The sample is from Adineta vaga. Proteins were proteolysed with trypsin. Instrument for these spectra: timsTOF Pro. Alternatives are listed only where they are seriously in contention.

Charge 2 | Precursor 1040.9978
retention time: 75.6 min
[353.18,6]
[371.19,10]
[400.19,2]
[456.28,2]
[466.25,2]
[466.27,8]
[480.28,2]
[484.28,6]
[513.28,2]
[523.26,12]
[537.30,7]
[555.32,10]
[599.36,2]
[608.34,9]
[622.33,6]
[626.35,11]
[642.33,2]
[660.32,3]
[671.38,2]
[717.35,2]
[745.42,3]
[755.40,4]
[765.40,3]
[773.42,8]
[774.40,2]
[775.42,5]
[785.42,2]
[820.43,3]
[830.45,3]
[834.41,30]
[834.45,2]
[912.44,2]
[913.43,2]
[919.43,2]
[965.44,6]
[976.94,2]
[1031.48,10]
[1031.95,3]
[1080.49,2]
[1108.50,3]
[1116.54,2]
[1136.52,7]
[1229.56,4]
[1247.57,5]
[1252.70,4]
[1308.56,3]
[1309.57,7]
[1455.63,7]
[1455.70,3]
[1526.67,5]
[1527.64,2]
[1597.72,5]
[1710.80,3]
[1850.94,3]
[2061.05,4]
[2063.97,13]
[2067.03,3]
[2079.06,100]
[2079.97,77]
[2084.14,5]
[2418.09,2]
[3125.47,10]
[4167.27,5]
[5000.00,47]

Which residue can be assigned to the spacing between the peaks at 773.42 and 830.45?
The gap comes to 57.03. The residue that fits is glycine (G), residue mass 57.02.

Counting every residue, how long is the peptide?
Number of residues: 19.

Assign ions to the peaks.
y3+ at 466.25; y4+ at 523.26; y5+ at 622.33; y7+ at 834.41; y8+ at 965.44; y10+ at 1136.52; y12+ at 1308.56; y13+ at 1455.63; y14+ at 1526.67; y15+ at 1597.72; y16+ at 1710.80; y17++ at 912.44; b3+ at 371.19; b4+ at 484.28; b5+ at 555.32; b6+ at 626.35; b7+ at 773.42; b8+ at 830.45; b11+ at 1116.54; b12+ at 1247.57; b3-H2O+ at 353.18; b4-H2O+ at 466.27; b5-H2O+ at 537.30; b6-H2O+ at 608.34; b7-H2O+ at 755.40; b12-H2O+ at 1229.56; a4+ at 456.28; a7+ at 745.42

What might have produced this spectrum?
EQLLAAFGDGNMPDVGYQR
How sure: 99%
Runners-up: n/a

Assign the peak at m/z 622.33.
mz=622.33; ion=y5+; description=the last 5 residues (VGYQR), charge 1+

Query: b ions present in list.
b3, b4, b5, b6, b7, b8, b11 and b12.